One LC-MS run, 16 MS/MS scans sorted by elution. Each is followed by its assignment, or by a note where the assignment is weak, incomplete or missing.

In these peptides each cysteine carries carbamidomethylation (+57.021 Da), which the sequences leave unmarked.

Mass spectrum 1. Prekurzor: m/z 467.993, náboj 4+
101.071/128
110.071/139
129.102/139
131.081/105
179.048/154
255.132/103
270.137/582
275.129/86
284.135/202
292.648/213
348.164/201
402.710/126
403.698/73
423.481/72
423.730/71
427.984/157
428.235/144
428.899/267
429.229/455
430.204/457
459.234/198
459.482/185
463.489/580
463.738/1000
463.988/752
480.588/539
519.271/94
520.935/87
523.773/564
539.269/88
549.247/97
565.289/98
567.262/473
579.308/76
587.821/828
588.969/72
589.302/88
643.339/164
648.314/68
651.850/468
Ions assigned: 179.048 -> y1; 519.271 -> y4; 648.314 -> y5; 402.710 -> y6²⁺; 523.773 -> y8²⁺; 587.821 -> y9²⁺; 651.850 -> y10²⁺; 480.588 -> y11³⁺; 430.204 -> b4; 567.262 -> b5; 284.135 -> b5²⁺; 348.164 -> b6²⁺; 579.308 -> y9-NH3²⁺; 643.339 -> y10-NH3²⁺; 549.247 -> b5-H2O; 275.129 -> b5-H2O²⁺; 403.698 -> b7-NH3²⁺; 131.081 -> a2; 539.269 -> a5; 463.489 -> precursor-H2O⁴⁺; 463.738 -> precursor-NH3⁴⁺; 101.071 -> Q immonium; 110.071 -> H immonium; 463.988 -> precursor-NH3⁴⁺ isotope
Ranking: {"SARDHQKLEREARIC": "99%"}
Monoisotopic mass: 1867.9435 Da

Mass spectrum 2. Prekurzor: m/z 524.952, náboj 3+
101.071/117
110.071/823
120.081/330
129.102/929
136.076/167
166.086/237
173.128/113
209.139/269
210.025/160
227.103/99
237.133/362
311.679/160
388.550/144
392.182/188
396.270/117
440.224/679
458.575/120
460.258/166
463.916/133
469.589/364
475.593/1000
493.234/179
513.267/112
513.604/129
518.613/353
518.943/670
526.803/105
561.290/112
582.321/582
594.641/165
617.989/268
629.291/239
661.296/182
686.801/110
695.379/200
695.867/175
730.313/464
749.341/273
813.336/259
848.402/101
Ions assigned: 166.086 -> y1; 392.182 -> y3; 526.803 -> b9²⁺; 582.321 -> b10-NH3²⁺; 695.379 -> b12-NH3²⁺; 518.613 -> precursor-H2O³⁺; 518.943 -> precursor-NH3³⁺; 101.071 -> Q immonium; 120.081 -> F immonium
Ranking: {"KARRESARPQPEF at M+1": "75%"}

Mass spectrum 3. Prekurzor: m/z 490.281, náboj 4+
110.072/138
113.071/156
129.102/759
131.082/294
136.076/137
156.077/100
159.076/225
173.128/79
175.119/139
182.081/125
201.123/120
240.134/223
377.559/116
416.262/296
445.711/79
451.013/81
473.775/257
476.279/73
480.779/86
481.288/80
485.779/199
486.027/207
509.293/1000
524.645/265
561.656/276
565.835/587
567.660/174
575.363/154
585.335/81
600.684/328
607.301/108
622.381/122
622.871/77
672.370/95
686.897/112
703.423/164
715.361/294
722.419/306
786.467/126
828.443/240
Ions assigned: 175.119 -> y1; 575.363 -> y5; 703.423 -> y6; 416.262 -> y7²⁺; 473.775 -> y8²⁺; 509.293 -> y9²⁺; 565.835 -> y10²⁺; 377.559 -> y10³⁺; 622.381 -> y11²⁺; 686.897 -> y12²⁺; 722.419 -> y13²⁺; 786.467 -> y14²⁺; 524.645 -> y14³⁺; 567.660 -> y15³⁺; 600.684 -> y16³⁺; 159.076 -> b2; 715.361 -> b7; 828.443 -> b8; 240.134 -> b3-H2O; 131.082 -> a2; 485.779 -> precursor-H2O⁴⁺; 486.027 -> precursor-NH3⁴⁺; 173.128 -> internal TV-CO; 201.123 -> internal TV
Ranking: {"GTVEKAEIIADKQSGKKR": "99%"}
Monoisotopic mass: 1957.0956 Da

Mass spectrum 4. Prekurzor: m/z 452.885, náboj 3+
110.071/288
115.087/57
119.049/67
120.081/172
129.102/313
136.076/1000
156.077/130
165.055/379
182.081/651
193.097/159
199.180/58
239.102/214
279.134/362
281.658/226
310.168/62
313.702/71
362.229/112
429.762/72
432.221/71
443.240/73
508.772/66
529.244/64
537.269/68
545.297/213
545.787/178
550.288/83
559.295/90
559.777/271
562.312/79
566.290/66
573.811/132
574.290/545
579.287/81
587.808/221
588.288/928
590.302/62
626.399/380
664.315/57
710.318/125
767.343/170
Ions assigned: 182.081 -> y1; 239.102 -> y2; 710.318 -> y8; 767.343 -> y9; 443.240 -> b5; 590.302 -> b6; 559.777 -> b13²⁺; 588.288 -> b14²⁺; 579.287 -> b14-H2O²⁺; 562.312 -> a6; 120.081 -> F immonium; 136.076 -> Y immonium
Ranking: {"SGR(+28.03)GGFGGSRGGGGY": "35%"}

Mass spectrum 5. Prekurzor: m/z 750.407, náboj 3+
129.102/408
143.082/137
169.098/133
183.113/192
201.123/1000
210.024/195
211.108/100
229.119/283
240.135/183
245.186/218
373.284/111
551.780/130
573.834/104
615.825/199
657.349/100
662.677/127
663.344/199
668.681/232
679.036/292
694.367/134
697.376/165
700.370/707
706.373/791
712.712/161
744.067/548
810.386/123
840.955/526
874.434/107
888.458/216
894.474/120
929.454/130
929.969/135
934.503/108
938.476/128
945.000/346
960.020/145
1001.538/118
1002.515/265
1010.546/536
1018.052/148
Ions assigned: 245.186 -> y2; 373.284 -> y3; 573.834 -> y9²⁺; 960.020 -> y16²⁺; 1010.546 -> y17²⁺; 229.119 -> b2; 551.780 -> b10²⁺; 615.825 -> b11²⁺; 810.386 -> b14²⁺; 874.434 -> b15²⁺; 938.476 -> b16²⁺; 1002.515 -> b17²⁺; 1001.538 -> y8-NH3; 211.108 -> b2-H2O; 929.454 -> b16-H2O²⁺; 929.969 -> b16-NH3²⁺; 201.123 -> a2; 744.067 -> precursor-H2O³⁺
Ranking: {"EVTGSQRSKEKEMEKQKLL at M+1": "90%"}
Monoisotopic mass: 2247.1893 Da

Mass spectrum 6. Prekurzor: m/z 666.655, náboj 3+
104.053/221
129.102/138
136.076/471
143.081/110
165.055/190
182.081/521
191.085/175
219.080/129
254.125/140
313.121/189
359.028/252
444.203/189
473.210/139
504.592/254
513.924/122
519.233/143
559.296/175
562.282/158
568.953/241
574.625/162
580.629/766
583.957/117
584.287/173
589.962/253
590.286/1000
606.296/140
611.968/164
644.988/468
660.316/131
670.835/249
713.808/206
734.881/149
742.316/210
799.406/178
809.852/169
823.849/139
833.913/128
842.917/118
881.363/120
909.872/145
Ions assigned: 182.081 -> y1; 313.121 -> y2; 590.286 -> y14³⁺; 670.835 -> b11²⁺; 734.881 -> b12²⁺; 799.406 -> b13²⁺; 842.917 -> b14²⁺; 833.913 -> b14-H2O²⁺; 644.988 -> precursor-CH4SO³⁺; 660.316 -> precursor-H2O³⁺; 473.210 -> internal LM(+15.99)PD; 104.053 -> M immonium; 136.076 -> Y immonium
Ranking: {"LDERTPRLM(+15.99)PDKESMY at M+1": "90%"}
Monoisotopic mass: 1995.9394 Da

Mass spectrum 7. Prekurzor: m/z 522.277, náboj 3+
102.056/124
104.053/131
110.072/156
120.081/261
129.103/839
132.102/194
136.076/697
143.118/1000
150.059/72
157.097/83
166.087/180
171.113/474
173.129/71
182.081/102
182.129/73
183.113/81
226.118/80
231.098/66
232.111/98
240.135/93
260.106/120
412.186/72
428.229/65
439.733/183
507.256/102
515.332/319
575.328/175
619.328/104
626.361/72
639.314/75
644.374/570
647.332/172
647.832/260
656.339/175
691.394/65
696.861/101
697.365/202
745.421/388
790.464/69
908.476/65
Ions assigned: 132.102 -> y1; 515.332 -> y5; 644.374 -> y6; 745.421 -> y7; 908.476 -> y8; 656.339 -> b6; 626.361 -> y6-H2O; 412.186 -> b4-NH3; 639.314 -> b6-NH3; 102.056 -> E immonium; 136.076 -> Y immonium
Ranking: {"NGEKINYTEGRAVL at M+1": "90%"}
Monoisotopic mass: 1562.8053 Da

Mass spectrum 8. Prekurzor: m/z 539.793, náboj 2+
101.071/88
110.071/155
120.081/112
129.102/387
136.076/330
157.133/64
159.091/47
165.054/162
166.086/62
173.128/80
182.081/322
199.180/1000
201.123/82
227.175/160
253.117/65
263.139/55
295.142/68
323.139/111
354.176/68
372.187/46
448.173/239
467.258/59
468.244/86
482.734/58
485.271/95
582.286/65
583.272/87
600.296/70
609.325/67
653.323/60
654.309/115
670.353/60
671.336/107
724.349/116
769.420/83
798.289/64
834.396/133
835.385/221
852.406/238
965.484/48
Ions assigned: 182.081 -> y1; 253.117 -> y2; 609.325 -> y5; 724.349 -> y6; 852.406 -> y7; 965.484 -> y8; 227.175 -> b2; 834.396 -> y7-H2O; 835.385 -> y7-NH3; 199.180 -> a2; 372.187 -> internal QDK; 485.271 -> internal IQDK; 101.071 -> Q immonium; 136.076 -> Y immonium
Ranking: {"LIQDKLDAY": "99%"}
Monoisotopic mass: 1077.5706 Da

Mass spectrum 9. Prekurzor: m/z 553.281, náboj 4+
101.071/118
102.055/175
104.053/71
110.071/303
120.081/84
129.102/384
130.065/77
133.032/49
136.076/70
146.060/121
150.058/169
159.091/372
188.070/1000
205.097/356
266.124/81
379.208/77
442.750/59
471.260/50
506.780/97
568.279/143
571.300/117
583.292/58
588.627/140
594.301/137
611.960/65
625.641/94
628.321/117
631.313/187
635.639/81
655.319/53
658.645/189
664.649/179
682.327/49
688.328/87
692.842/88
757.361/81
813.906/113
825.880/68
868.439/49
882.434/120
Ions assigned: 205.097 -> y1; 583.292 -> y4; 442.750 -> b7²⁺; 471.260 -> b8²⁺; 506.780 -> b9²⁺; 571.300 -> b10²⁺; 628.321 -> b11²⁺; 692.842 -> b12²⁺; 757.361 -> b13²⁺; 813.906 -> b14²⁺; 882.434 -> b15²⁺; 588.627 -> b15³⁺; 631.313 -> b16³⁺; 379.208 -> internal LHQ; 101.071 -> Q immonium; 102.055 -> E immonium; 110.071 -> H immonium; 159.091 -> W immonium
Ranking: {"IKTRQEQGAENEELHQLW at M+1": "98%"}
Monoisotopic mass: 2208.0923 Da

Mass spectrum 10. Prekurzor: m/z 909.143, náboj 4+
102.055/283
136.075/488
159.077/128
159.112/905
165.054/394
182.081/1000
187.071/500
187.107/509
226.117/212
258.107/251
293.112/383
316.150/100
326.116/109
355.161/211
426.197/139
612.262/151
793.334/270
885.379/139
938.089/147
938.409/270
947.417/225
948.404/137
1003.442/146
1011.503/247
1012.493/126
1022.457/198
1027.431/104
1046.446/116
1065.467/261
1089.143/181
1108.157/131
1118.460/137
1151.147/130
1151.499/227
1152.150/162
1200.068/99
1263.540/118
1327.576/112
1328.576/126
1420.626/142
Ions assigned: 182.081 -> y1; 793.334 -> y7; 187.107 -> b2; 316.150 -> b3; 1118.460 -> b21²⁺; 1327.576 -> b24²⁺; 885.379 -> b24³⁺; 1420.626 -> b25²⁺; 947.417 -> b25³⁺; 1022.457 -> b27³⁺; 1065.467 -> b28³⁺; 1089.143 -> b29³⁺; 1108.157 -> b30³⁺; 1151.147 -> b31³⁺; 293.112 -> y2-H2O; 355.161 -> b4-H2O; 159.112 -> a2; 159.077 -> internal EG-CO; 187.071 -> internal EG; 226.117 -> internal PQ; 258.107 -> internal QE; 426.197 -> internal PQEA; 612.262 -> internal PQEAGE; 102.055 -> E immonium; 136.075 -> Y immonium
Ranking: {"SVEGPSQAKIECDDKGDGSCDVRYWPQEAGEY at M+1": "90%"}
Monoisotopic mass: 3631.5468 Da

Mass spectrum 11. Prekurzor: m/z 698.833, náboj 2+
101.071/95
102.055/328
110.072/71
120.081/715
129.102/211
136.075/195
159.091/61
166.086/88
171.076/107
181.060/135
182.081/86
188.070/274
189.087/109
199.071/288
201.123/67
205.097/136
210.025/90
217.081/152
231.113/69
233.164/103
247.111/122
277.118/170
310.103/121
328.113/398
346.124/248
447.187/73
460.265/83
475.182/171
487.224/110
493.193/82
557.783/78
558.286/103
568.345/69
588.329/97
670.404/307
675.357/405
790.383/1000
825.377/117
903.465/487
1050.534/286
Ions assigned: 205.097 -> y1; 460.265 -> y3; 588.329 -> y4; 675.357 -> y5; 790.383 -> y6; 903.465 -> y7; 1050.534 -> y8; 217.081 -> b2; 346.124 -> b3; 493.193 -> b4; 199.071 -> b2-H2O; 328.113 -> b3-H2O; 475.182 -> b4-H2O; 102.055 -> a1; 189.087 -> a2; 277.118 -> internal EF; 487.224 -> internal DSQR; 101.071 -> Q immonium; 120.081 -> F immonium; 159.091 -> W immonium
Ranking: {"ESEFIDSQRVW at M+1": "99%"}
Monoisotopic mass: 1394.6466 Da

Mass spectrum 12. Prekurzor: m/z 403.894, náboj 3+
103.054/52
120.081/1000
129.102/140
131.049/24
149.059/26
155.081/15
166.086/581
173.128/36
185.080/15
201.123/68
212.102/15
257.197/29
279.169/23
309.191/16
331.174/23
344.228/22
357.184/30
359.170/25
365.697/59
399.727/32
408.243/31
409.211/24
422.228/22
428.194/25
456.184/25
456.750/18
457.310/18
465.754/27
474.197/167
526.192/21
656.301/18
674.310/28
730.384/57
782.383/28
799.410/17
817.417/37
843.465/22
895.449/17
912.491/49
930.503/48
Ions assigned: 166.086 -> y1; 279.169 -> y2; 257.197 -> b2; 129.102 -> b2²⁺; 730.384 -> b7; 365.697 -> b7²⁺; 843.465 -> b8; 930.503 -> b9; 465.754 -> b9²⁺; 357.184 -> b7-NH3²⁺; 912.491 -> b9-H2O; 456.750 -> b9-H2O²⁺; 155.081 -> internal PG; 173.128 -> internal IS-CO; 201.123 -> internal IS; 212.102 -> internal PGG; 359.170 -> internal PGGF; 474.197 -> internal PGGFD; 120.081 -> F immonium
Ranking: {"KKPGGFDISLF at M+1": "99%"}
Monoisotopic mass: 1207.6601 Da

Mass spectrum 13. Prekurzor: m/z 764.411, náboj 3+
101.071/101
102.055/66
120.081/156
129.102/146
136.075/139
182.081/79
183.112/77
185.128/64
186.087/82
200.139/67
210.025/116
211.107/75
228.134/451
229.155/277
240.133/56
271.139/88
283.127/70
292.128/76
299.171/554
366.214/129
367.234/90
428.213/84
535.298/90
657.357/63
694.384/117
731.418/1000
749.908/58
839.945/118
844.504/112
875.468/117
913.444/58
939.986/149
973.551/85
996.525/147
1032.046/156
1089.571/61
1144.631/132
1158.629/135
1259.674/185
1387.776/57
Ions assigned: 535.298 -> y4; 731.418 -> y6; 366.214 -> y6²⁺; 844.504 -> y7; 973.551 -> y8; 1158.629 -> y10; 1259.674 -> y11; 1387.776 -> y12; 694.384 -> y12²⁺; 839.945 -> y14²⁺; 875.468 -> y15²⁺; 939.986 -> y16²⁺; 996.525 -> y17²⁺; 1032.046 -> y18²⁺; 228.134 -> b2; 299.171 -> b3; 749.908 -> y13-NH3²⁺; 211.107 -> b2-NH3; 200.139 -> a2; 185.128 -> internal AL; 186.087 -> internal NA; 292.128 -> internal YQ; 428.213 -> internal NALE; 101.071 -> Q immonium; 102.055 -> E immonium; 120.081 -> F immonium; 136.075 -> Y immonium
Ranking: {"INALEAYQKTGQEIPVNVRF at M+1": "99%"}
Monoisotopic mass: 2289.2117 Da

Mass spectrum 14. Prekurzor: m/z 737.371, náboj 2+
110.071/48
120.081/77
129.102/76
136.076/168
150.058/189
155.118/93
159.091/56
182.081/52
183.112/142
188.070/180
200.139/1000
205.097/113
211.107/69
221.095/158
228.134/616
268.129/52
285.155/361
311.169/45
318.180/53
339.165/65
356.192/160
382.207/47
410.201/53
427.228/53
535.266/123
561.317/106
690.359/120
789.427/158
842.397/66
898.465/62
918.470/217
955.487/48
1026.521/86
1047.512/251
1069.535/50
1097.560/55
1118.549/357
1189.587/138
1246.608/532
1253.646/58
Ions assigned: 150.058 -> y1; 221.095 -> y2; 561.317 -> y5; 690.359 -> y6; 789.427 -> y7; 918.470 -> y8; 1047.512 -> y9; 1118.549 -> y10; 1189.587 -> y11; 1246.608 -> y12; 228.134 -> b2; 285.155 -> b3; 356.192 -> b4; 427.228 -> b5; 535.266 -> b10²⁺; 1253.646 -> b12; 211.107 -> b2-NH3; 268.129 -> b3-NH3; 339.165 -> b4-NH3; 410.201 -> b5-NH3; 200.139 -> a2
Ranking: {"NLGAAEEVERLAAM": "99%"}
Monoisotopic mass: 1472.7293 Da

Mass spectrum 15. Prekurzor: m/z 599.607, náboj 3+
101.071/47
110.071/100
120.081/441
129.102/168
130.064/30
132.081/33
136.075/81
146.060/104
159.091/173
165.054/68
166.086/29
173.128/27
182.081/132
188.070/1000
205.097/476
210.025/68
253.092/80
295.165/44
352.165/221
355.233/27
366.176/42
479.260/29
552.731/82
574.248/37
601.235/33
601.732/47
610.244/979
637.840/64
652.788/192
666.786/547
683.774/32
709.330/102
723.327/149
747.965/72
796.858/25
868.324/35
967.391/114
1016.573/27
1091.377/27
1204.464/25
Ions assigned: 205.097 -> y1; 352.165 -> y2; 868.324 -> b8; 967.391 -> b9; 552.731 -> b10²⁺; 610.244 -> b11²⁺; 666.786 -> b12²⁺; 723.327 -> b13²⁺; 796.858 -> b14²⁺; 601.235 -> b11-H2O²⁺; 601.732 -> b11-NH3²⁺; 253.092 -> internal HD; 366.176 -> internal HDL; 479.260 -> internal HDLI; 110.071 -> H immonium; 120.081 -> F immonium; 159.091 -> W immonium
Ranking: {"KSCSSSCAVHDLIFW": "99%"}
Monoisotopic mass: 1795.8022 Da

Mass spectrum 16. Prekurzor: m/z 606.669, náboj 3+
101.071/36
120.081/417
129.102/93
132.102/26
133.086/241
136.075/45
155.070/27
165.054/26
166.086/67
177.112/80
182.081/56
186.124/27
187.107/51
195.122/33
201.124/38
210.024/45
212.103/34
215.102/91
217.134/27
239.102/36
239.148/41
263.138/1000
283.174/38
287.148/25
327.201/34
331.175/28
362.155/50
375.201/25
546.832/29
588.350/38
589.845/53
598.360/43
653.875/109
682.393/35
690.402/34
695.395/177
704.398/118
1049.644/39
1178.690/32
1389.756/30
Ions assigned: 166.086 -> y1; 263.138 -> y2; 215.102 -> b2; 1049.644 -> b10; 1178.690 -> b11; 589.845 -> b11²⁺; 653.875 -> b12²⁺; 704.398 -> b13²⁺; 695.395 -> b13-H2O²⁺; 187.107 -> a2; 186.124 -> internal GK; 101.071 -> Q immonium; 120.081 -> F immonium
Ranking: {"VDAGKIRPVIEQTFPF at M+1": "90%"}
Monoisotopic mass: 1815.9883 Da

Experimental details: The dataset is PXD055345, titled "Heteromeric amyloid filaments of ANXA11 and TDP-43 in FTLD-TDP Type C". The sample under study is from Homo sapiens. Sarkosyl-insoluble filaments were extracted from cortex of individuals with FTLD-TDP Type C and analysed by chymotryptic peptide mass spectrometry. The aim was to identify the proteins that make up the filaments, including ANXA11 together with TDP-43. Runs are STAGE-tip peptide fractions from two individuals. Experimental condition: material: prefrontal cortex, sarkosyl-insoluble filament extract; clinical group: FTLD-TDP type C; extract: sarkosyl-insoluble, chymotrypsin digest; fraction: 2. Peptides were produced with chymotrypsin as the protease. MS2 spectra: HCD, acquired on Q Exactive Plus.